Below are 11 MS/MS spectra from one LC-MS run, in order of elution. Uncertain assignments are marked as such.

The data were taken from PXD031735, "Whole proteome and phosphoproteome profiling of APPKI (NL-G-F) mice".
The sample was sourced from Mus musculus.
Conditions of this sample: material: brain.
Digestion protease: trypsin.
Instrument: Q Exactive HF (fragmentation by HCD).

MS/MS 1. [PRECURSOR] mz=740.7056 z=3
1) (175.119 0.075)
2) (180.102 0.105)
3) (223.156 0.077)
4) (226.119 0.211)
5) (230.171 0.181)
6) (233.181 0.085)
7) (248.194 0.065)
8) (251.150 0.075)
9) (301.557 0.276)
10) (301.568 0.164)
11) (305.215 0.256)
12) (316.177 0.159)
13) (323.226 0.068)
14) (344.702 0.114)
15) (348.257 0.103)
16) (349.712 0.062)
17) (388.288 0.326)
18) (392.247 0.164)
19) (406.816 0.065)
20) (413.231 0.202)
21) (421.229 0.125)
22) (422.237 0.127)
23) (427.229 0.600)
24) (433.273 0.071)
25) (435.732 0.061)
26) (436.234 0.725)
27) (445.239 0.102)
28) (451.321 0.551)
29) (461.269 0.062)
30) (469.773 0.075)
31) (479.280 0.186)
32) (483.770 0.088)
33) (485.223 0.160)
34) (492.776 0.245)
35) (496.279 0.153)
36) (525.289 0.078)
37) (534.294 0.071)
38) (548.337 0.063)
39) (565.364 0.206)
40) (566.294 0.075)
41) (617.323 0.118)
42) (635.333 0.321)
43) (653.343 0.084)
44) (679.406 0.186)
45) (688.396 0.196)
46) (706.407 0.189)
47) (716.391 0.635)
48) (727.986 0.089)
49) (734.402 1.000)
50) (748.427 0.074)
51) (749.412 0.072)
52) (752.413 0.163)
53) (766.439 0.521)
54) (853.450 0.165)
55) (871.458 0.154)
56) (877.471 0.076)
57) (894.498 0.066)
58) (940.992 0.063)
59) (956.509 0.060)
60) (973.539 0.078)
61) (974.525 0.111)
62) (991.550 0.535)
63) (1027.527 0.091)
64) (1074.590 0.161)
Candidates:
1. [+304.2071]-SSSS[+79.9663]VHLM[+15.9949]PQSNNK[+304.2071] (moderate, 65%)
2. [+304.2071]-SSS[+79.9663]SVHLM[+15.9949]PQSNNK[+304.2071] (very weak, 30%)
The doubt is over which residue is modified.
Fragment assignments (best match):
ion	m/z
b5-H3PO4+	734.402
b6-H3PO4++	436.234
y1+	451.321
y6+	991.550
y4+	766.439
b4-H3PO4+	635.333
tag ion	305.215
b7-H3PO4++	492.776
internal-PQ	226.119
y2+	565.364
b2+	479.280
y3+	679.406
b1+	392.247
y7-CH4SO+	1074.590
b6++	485.223
b6-H3PO4+	871.458
y6++	496.279
y6-NH3+	974.525
y6-H2O+	973.539
internal-HL-CO	223.156
y5-NH3+	877.471
b8-H3PO4++	566.294
internal-HL	251.150
y4-H2O+	748.427
y4-NH3+	749.412
y5+	894.498
y2-NH3+	548.337
b2-H2O+	461.269

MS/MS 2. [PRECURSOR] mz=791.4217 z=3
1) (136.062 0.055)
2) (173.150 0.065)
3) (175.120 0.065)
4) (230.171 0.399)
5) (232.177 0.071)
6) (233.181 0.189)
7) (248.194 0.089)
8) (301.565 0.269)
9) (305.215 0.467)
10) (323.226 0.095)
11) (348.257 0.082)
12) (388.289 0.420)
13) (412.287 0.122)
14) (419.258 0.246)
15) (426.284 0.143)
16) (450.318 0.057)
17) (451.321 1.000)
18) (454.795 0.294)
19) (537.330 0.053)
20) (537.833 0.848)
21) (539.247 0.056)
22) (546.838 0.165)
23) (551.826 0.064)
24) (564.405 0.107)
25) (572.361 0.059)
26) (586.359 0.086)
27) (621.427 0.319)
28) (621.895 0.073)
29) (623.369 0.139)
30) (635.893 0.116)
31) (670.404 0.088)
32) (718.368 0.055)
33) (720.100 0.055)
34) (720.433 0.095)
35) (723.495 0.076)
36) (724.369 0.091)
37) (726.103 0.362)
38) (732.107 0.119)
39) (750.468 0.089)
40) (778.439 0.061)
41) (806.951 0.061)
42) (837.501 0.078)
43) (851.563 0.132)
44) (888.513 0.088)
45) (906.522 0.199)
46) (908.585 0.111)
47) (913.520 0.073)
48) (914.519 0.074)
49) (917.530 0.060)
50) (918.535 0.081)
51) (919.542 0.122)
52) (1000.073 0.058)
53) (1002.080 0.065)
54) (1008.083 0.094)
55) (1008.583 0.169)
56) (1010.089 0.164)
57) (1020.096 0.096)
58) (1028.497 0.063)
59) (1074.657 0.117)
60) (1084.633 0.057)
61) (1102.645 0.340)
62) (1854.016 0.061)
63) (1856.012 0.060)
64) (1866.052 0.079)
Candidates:
1. [+304.2071]-NK[+304.2071]GPS[+79.9663]PVS[+79.9663]SEGIK[+304.2071] (strong, 95%)
2. [+304.2071]-NK[+304.2071]GPS[+79.9663]PVSS[+79.9663]EGIK[+304.2071] (very weak, 5%)
The doubt is over which residue is modified.
Calculated monoisotopic mass: 2371.2371 Da
Intensity explained: 49%
Fragment assignments (best match):
ion	m/z
y1+	451.321
b5-H3PO4++	537.833
tag ion	305.215
y8-H3PO4+	1102.645
y3+	621.427
b3++	454.795
b1+	419.258
y6-H3PO4+	906.522
b2++	426.284
b2+	851.563
b5-H3PO4+	1074.657
b7-H3PO4++	635.893
b3+	908.585
y2+	564.405
y4+	750.468
b6-H3PO4++	586.359
y5+	837.501
y8-H3PO4++	551.826
y12-H3PO4+	1856.012

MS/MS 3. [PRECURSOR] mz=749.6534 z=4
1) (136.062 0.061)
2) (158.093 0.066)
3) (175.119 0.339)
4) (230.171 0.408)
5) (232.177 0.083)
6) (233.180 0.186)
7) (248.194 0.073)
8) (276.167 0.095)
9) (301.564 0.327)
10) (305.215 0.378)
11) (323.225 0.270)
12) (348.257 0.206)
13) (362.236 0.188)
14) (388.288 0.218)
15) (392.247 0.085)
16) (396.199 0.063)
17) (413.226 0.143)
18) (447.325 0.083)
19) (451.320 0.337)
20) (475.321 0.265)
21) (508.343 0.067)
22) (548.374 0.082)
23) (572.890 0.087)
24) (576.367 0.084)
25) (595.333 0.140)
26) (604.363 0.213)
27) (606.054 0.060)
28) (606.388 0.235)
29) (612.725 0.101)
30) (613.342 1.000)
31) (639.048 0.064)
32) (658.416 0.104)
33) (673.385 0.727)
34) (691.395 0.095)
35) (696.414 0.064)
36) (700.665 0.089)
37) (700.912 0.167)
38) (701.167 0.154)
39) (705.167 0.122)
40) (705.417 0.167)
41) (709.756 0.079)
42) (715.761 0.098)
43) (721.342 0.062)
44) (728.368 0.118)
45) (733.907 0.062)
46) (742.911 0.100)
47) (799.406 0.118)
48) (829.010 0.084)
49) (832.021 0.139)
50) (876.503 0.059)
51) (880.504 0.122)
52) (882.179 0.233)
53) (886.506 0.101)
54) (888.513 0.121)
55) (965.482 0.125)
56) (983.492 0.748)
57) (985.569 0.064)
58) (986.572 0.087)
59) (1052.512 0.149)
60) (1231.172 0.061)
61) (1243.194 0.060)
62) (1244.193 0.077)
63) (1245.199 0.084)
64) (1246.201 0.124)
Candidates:
1. [+304.2071]-GLES[+79.9663]PLK[+304.2071]K[+304.2071]S[+79.9663]PSADSIHTR (strong, 95%)
Calculated monoisotopic mass: 2994.5762 Da
Intensity explained: 49%
Fragment assignments:
ion	m/z
y5+	613.342
y9+	983.492
b4-H3PO4+	673.385
tag ion	305.215
y1+	175.119
b2+	475.321
b3+	604.363
b1+	362.236
y10-H3PO4+	1052.512
y3+	413.226
y5-H2O+	595.333
y9-H2O+	965.482
y6+	728.368
y7+	799.406
b7-H3PO4++	658.416
y11-H3PO4++	742.911
y2+	276.167
a3+	576.367
a2+	447.325
y1-NH3+	158.093
y3-NH3+	396.199
b15-H3PO4++	1243.194

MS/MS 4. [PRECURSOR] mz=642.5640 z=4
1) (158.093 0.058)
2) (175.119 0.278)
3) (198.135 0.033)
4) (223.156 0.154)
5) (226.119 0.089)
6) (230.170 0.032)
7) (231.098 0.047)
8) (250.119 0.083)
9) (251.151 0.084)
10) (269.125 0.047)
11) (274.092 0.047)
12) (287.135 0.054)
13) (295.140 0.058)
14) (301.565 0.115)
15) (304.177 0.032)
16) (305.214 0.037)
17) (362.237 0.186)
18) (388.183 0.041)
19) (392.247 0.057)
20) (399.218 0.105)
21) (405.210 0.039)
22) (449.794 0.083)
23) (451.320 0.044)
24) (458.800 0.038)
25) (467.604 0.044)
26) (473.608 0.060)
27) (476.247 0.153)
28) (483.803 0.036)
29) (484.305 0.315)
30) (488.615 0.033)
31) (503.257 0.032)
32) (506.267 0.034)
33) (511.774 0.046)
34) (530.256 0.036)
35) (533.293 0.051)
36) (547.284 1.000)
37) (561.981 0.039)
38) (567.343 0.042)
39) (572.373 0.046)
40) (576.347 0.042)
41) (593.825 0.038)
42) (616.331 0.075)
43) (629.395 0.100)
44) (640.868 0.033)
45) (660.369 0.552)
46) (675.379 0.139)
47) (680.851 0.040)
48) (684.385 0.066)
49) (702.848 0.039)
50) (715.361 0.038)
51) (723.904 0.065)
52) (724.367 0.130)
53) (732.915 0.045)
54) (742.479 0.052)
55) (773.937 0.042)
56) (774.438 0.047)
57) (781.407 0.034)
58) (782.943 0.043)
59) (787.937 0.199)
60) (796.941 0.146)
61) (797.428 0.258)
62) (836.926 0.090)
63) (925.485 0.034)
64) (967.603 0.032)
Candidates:
1. [+304.2071]-GPLGLRS[+79.9663]PSES[+79.9663]PQHIAATER (moderate, 70%)
2. [+304.2071]-GPLGLRS[+79.9663]PS[+79.9663]ESPQHIAATER (very weak, 25%)
The doubt is over which residue is modified.
Fragment assignments (best match):
ion	m/z
y5+	547.284
y6+	660.369
b7-H3PO4++	484.305
y1+	175.119
y7+	797.428
b1+	362.237
internal-HI-CO	223.156
y4+	476.247
b11-H3PO4++	724.367
y7++	399.218
b4+	629.395
b13-H3PO4++	836.926
internal-PQ	226.119
internal-HI	251.151
b6++	449.794
b9-H2O++	616.331
y1-NH3+	158.093
y2-NH3+	287.135
b5+	742.479
b7++	533.293
internal-TE	231.098
y9++	511.774
b3+	572.373
b9-H3PO4++	576.347
y3-NH3+	388.183
b10-H2O++	680.851
y3+	405.210
y13-H3PO4++	702.848
tag ion	305.214
y5-NH3+	530.256
y8+	925.485
b10-H3PO4++	640.868
y9-NH3++	503.257
b7-H3PO4+	967.603

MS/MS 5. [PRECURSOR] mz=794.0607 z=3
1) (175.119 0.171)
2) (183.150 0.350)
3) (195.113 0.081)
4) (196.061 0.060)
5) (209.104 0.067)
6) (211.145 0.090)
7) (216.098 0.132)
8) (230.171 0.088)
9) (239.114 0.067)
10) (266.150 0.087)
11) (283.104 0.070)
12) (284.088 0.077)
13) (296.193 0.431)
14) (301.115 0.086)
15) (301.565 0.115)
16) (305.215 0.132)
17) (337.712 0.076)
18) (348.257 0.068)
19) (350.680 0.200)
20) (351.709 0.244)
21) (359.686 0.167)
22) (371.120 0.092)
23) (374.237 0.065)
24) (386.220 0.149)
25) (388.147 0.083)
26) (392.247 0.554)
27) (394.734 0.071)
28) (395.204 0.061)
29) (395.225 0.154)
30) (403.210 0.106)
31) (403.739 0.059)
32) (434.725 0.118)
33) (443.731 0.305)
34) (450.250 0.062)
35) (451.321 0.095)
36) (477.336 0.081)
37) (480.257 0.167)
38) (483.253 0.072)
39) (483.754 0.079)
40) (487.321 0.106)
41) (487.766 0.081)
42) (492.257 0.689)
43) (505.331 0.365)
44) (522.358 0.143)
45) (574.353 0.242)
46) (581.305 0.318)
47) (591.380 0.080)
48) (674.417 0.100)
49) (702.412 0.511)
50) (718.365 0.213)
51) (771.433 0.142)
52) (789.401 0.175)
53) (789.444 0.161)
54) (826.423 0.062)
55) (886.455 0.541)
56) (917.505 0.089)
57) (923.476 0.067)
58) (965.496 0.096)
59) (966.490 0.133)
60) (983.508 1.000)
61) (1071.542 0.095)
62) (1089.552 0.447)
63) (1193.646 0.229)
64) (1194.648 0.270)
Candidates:
1. [+304.2071]-SLS[+79.9663]QSQGDPLPPAHTGTFR (strong, 90%)
2. [+304.2071]-SLSQS[+79.9663]QGDPLPPAHTGTFR (very weak, 5%)
The doubt is over which residue is modified.
Calculated monoisotopic mass: 2379.1545 Da
Intensity explained: 76%
Fragment assignments (best match):
ion	m/z
y9+	983.508
y9++	492.257
b1+	392.247
y8+	886.455
b4-H3PO4+	702.412
b8-H3PO4+	1089.552
b2+	505.331
internal-PL-CO	183.150
y5+	581.305
y8++	443.731
y11+ iso1	1194.648
b3-H3PO4+	574.353
y11+	1193.646
y6+	718.365
y6-H2O++	350.680
y7+	789.401
y1+	175.119
y4+	480.257
y6++	359.686
b5-H3PO4+	789.444
y9-NH3+	966.490
tag ion	305.215
internal-QS	216.098
y8-H2O++	434.725
internal-PPAH	403.210
b2-H2O+	487.321
y9-H2O+	965.496
internal-PL	211.145
b6-H3PO4+	917.505
internal-PPA	266.150
internal-QGD	301.115
internal-SQGD	388.147
internal-PP	195.113
a2+	477.336
y9-H2O++ iso1	483.754
y9-H2O++	483.253
internal-AH	209.104
internal-HT	239.114
y7++	395.204

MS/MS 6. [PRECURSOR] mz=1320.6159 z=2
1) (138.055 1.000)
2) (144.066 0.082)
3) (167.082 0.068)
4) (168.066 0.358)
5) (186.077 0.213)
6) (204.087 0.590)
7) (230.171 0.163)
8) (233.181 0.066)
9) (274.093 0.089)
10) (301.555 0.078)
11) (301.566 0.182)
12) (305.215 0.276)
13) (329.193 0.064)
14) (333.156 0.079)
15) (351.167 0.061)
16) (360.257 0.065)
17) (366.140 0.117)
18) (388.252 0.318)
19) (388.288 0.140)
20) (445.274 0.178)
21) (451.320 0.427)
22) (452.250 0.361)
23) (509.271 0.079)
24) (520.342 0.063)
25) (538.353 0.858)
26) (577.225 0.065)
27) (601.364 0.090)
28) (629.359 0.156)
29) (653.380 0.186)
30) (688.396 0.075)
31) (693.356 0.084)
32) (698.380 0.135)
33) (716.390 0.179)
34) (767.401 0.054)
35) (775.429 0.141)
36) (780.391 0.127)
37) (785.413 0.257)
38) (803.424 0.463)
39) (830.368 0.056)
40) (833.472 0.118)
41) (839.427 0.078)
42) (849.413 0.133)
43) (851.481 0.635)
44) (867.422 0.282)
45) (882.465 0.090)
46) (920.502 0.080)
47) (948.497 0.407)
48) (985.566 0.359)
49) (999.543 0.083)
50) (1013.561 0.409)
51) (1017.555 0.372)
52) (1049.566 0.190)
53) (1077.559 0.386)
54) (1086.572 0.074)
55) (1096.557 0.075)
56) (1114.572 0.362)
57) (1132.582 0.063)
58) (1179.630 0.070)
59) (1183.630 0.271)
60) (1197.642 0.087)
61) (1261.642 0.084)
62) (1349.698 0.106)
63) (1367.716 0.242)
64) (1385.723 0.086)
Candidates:
1. [+304.2071]-M[+15.9949]GPSSSPIPSPS[+79.9663]PS[+79.9663]PTDSK[+304.2071] (strong, 90%)
2. [+304.2071]-M[+15.9949]GPSSSPIPS[+79.9663]PSPS[+79.9663]PTDSK[+304.2071] (very weak, 5%)
The doubt is over which residue is modified.
Calculated monoisotopic mass: 2639.2088 Da
Intensity explained: 48%
Fragment assignments (best match):
ion	m/z
y2+	538.353
y5+	851.481
b6-CH4SO+	803.424
y1+	451.320
b8-CH4SO+	1013.561
b8+	1077.559
y7-H3PO4+	1017.555
b1+	452.250
b6+	867.422
tag ion	305.215
a8+	1049.566
y3+	653.380
b5-CH4SO+	716.390
b2-CH4SO+	445.274
b4-CH4SO+	629.359
b6-H2O+	849.413
b5+	780.391
y5-H2O+	833.472
b10-CH4SO+	1197.642
b10+	1261.642
b4+	693.356
y6-H3PO4+	920.502
b2+	509.271
a6+	839.427
y2-H2O+	520.342
y12-NH3++	830.368

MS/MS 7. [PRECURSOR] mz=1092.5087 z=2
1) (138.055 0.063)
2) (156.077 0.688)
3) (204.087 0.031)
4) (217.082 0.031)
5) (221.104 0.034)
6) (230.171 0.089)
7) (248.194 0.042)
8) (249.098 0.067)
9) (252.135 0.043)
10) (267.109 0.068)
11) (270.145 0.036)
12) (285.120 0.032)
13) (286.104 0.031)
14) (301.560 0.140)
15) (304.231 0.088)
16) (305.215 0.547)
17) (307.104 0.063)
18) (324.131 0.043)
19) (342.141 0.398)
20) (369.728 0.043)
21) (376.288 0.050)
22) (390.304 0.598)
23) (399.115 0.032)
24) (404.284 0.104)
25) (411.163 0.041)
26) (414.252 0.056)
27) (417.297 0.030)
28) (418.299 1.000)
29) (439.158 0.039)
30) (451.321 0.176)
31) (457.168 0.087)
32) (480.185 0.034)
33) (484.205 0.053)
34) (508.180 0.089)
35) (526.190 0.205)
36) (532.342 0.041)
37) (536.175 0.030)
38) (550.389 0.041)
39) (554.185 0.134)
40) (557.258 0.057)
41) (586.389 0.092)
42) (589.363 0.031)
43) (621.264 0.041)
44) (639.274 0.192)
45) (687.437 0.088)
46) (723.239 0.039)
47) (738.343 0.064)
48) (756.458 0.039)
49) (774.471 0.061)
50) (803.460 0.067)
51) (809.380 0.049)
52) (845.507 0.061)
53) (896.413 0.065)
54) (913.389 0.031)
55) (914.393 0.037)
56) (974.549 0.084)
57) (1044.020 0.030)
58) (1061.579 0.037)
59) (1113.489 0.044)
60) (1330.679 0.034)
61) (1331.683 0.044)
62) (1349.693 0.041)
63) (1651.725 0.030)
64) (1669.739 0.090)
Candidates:
1. [+304.2071]-LPATSAESESAVIS[+79.9663]DGEH (very strong, 99%)
Calculated monoisotopic mass: 2182.9956 Da
Intensity explained: 70%
Fragment assignments:
ion	m/z
b1+	418.299
y1+	156.077
a1+	390.304
tag ion	305.215
y3+	342.141
y5-H3PO4+	526.190
y6-H3PO4+	639.274
b3+	586.389
b4+	687.437
y4+	457.168
b7+	974.549
y2-H2O+	267.109
y9-H3PO4+	896.413
y7-H3PO4+	738.343
b5+	774.471
b6+	845.507
internal-PATSAE	557.258
y8-H3PO4+	809.380
b11-H2O+ iso1	1331.683
y3-H2O+	324.131
internal-PAT-H2O	252.135
y12-H3PO4++	621.264
b5-H2O+	756.458
y4-H2O+	439.158
b8+	1061.579
internal-PAT	270.145
b11-H2O+	1330.679
y2+	285.120
internal-ES	217.082

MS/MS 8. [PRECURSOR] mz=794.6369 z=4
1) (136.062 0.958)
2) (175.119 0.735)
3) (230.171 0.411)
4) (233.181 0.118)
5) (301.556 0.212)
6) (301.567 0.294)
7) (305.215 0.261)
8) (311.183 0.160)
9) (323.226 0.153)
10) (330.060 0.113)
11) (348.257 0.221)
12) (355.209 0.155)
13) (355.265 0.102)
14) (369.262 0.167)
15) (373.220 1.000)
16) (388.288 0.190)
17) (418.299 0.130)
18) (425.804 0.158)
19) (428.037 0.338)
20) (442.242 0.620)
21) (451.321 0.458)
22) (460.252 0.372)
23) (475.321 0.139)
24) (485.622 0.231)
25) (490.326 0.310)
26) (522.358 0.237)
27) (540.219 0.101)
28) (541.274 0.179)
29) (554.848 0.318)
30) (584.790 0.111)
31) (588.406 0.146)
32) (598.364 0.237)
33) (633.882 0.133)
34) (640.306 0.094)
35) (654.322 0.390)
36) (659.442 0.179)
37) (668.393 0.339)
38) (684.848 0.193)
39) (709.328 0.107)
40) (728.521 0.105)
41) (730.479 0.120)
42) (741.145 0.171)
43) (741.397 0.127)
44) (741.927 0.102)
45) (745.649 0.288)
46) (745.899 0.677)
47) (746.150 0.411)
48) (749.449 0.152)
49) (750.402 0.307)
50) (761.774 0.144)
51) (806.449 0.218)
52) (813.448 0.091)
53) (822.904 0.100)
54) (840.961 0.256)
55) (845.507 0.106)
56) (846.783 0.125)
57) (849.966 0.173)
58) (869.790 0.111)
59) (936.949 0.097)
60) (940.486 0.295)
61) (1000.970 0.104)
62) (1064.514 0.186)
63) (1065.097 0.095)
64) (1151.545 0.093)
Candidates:
1. [+304.2071]-K[+304.2071]LEESAS[+79.9663]FESLSPSSRPDS[+79.9663]PTR (strong, 95%)
Calculated monoisotopic mass: 3174.5133 Da
Intensity explained: 40%
Fragment assignments:
ion	m/z
y3+	373.220
y1+	175.119
y4-H3PO4+	442.242
y6-H3PO4+	654.322
b7-H3PO4++	668.393
b4++	554.848
b3++	490.326
tag ion	305.215
b5++	598.364
b9-H3PO4++	806.449
y13-H3PO4++	684.848
y10-H3PO4++	541.274
b10-H3PO4++	849.966
b1++	369.262
b2++	425.804
y3-H2O+	355.209
b6++	633.882
y11-H3PO4++	584.790
b8-H3PO4++	741.927
y4+	540.219
y15-H3PO4++	822.904
internal-PSSRPD	640.306

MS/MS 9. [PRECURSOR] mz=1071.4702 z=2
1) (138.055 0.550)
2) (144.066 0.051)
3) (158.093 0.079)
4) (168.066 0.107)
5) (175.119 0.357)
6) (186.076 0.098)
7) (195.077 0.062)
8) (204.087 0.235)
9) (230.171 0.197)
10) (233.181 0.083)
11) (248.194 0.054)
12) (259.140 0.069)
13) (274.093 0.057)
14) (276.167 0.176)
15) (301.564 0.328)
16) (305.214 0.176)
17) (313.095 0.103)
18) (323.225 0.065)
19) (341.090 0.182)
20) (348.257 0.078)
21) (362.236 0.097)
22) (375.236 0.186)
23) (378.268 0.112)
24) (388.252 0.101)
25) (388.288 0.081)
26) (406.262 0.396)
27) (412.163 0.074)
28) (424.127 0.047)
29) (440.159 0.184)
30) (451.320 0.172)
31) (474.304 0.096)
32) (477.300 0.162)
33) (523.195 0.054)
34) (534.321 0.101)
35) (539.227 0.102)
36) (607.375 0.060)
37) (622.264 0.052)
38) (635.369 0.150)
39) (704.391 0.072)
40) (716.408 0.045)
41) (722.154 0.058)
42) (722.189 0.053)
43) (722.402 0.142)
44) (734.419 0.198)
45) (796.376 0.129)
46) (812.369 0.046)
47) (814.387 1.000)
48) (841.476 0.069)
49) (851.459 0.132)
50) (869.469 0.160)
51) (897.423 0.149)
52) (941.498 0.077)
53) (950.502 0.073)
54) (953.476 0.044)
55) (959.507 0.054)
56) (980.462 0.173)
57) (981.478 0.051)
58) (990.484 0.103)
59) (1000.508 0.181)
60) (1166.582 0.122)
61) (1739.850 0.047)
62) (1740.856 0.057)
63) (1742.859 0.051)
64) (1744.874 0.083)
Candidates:
1. [+304.2071]-TAGTSFMM[+15.9949]T[+79.9663]PY[+79.9663]VVTR (strong, 95%)
Calculated monoisotopic mass: 2140.9300 Da
Intensity explained: 54%
Fragment assignments:
ion	m/z
y6+	814.387
b1+	406.262
y1+	175.119
y3+	375.236
internal-PY[+79.9663]V	440.159
internal-PY[+79.9663]	341.090
b7+	1000.508
y2+	276.167
tag ion	305.214
b2+	477.300
b6+	869.469
b4+	635.369
y7-H3PO4+	897.423
b5+	722.402
b6-H2O+	851.459
y6-H2O+	796.376
a1+	378.268
internal-PY[+79.9663]-CO	313.095
internal-PY[+79.9663]VV	539.227
b3+	534.321
y4+	474.304
y1-NH3+	158.093
b5-H2O+	704.391
a6+	841.476
y2-NH3+	259.140
a4+	607.375

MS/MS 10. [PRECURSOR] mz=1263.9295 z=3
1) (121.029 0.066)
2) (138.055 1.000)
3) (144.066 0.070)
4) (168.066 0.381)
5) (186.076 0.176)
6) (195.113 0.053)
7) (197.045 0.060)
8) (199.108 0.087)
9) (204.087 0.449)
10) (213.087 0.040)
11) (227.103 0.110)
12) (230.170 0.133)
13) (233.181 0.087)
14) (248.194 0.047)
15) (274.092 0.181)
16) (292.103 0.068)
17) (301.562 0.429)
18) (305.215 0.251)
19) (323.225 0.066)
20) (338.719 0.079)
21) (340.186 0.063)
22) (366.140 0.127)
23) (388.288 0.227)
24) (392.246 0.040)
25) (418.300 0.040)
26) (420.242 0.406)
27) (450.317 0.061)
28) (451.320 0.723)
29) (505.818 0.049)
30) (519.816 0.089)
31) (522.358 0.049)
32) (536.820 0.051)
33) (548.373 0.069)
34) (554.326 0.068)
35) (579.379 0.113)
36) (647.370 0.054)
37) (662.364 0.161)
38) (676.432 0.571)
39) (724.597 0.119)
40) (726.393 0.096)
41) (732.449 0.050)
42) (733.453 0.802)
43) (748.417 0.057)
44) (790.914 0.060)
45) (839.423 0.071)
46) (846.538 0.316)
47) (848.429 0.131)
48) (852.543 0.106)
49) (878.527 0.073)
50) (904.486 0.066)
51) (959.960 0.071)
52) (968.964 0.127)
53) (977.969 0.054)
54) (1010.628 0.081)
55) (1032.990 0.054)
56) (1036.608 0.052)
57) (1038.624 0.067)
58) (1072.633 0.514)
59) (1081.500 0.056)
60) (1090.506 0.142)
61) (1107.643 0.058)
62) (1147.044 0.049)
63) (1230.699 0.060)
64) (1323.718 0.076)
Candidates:
1. [+304.2071]-DK[+304.2071]WS[+79.9663]TDQEDGSDQDLAGT[+79.9663]PELGPQK[+304.2071] (moderate, 65%)
2. [+304.2071]-DK[+304.2071]WS[+79.9663]TDQEDGS[+79.9663]DQDLAGTPELGPQK[+304.2071] (very weak, 25%)
3. [+304.2071]-DK[+304.2071]WST[+79.9663]DQEDGSDQDLAGT[+79.9663]PELGPQK[+304.2071] (very weak, 10%)
The doubt is over which residue is modified.
Fragment assignments (best match):
ion	m/z
y4+	733.453
y1+	451.320
y3+	676.432
y7+	1072.633
b1+	420.242
y5+	846.538
tag ion	305.215
b6-H3PO4++	662.364
b9-H3PO4++	848.429
y2+	579.379
internal-PE	227.103
b2+	852.543
b7-H3PO4++	726.393
b3++	519.816
internal-PE-CO	199.108
a3+	1010.628
y3++	338.719
b6-H3PO4+	1323.718
b4-H3PO4++	554.326
b3+	1038.624
internal-PEL	340.186
b8-H3PO4++	790.914
b4-H3PO4+	1107.643
b12-H3PO4++	977.969
y7++	536.820
a1+	392.246

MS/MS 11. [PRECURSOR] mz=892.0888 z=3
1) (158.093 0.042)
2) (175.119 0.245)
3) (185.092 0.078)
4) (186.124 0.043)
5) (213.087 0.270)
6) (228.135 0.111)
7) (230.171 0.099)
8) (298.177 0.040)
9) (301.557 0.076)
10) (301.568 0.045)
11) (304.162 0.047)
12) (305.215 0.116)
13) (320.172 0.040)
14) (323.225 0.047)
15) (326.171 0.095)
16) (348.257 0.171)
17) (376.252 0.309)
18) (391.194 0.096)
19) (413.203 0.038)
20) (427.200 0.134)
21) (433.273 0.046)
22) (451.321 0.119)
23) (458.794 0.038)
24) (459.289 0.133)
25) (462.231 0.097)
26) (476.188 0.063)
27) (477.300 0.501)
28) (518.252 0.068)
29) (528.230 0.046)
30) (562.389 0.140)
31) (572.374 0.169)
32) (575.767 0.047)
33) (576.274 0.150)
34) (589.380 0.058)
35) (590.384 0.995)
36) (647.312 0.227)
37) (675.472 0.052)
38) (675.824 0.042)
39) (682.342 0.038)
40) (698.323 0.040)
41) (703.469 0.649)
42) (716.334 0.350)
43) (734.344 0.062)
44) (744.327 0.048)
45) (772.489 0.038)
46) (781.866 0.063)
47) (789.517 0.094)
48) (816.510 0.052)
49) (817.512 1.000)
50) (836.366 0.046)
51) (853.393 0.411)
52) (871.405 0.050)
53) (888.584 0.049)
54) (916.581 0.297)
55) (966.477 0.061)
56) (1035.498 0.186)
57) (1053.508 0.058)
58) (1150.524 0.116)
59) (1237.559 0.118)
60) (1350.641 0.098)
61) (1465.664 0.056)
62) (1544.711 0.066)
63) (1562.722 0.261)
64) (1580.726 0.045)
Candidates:
1. [+304.2071]-ATLLNVPDLS[+79.9663]DSIHS[+79.9663]ANASER (strong, 95%)
Calculated monoisotopic mass: 2673.2373 Da
Intensity explained: 76%
Fragment assignments:
ion	m/z
b5+	817.512
b3+	590.384
b4+	703.469
b2+	477.300
y8-H3PO4+	853.393
y7-H3PO4+	716.334
b1+	376.252
b6+	916.581
internal-PD	213.087
y1+	175.119
y6+	647.312
a1+	348.257
b3-H2O+	572.374
y5+	576.274
a3+	562.389
y8-H3PO4++	427.200
b2-H2O+	459.289
tag ion	305.215
internal-LN	228.135
y4+	462.231
y3+	391.194
internal-PDL	326.171
a5+	789.517
internal-PD-CO	185.092
y8++	476.188
y9-H3PO4+	966.477
y10-H3PO4+	1053.508
a4+	675.472
a6+	888.584
y2+	304.162
y1-NH3+	158.093